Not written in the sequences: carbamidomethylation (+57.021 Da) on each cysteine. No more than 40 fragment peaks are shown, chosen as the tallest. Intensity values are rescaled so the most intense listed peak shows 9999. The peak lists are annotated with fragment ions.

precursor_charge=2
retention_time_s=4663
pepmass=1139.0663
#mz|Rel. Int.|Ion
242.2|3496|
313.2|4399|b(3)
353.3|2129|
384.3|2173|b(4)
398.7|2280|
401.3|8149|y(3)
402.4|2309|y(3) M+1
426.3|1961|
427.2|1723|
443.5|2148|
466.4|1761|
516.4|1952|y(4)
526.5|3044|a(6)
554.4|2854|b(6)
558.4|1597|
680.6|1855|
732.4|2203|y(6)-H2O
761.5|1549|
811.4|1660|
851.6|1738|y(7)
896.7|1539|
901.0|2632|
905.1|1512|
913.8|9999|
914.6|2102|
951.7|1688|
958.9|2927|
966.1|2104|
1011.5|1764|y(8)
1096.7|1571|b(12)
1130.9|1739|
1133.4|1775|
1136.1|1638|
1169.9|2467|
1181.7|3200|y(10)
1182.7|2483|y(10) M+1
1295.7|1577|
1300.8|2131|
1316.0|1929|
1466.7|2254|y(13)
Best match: LAQAGIGEATALGLCTYADPER (very likely, 90%)
Chemical formula: C97H157N27O34S
Error: +3.2 ppm
Share of listed intensity explained: 40%
Bonds covered: 9 of 21
Neutral mass: 2276.118 Da
Residues the ladder does not order: L1-Q3, G5-I6, G7-A9, T10-L12, G13-L14, T16-A18, P20-R22

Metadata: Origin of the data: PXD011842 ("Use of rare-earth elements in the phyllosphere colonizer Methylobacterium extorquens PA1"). Sampled organism(s): Methylorubrum extorquens PA1. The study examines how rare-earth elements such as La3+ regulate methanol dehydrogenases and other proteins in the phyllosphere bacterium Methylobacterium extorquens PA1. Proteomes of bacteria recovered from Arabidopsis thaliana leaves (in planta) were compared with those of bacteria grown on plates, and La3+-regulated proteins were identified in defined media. Experimental condition: strain: PA1; material: bacterial cells. Digestion of the proteins employed trypsin. For these measurements the instrument was Orbitrap Fusion and fragmentation was done by HCD. The fragment scans are low resolution (about ±0.5 m/z).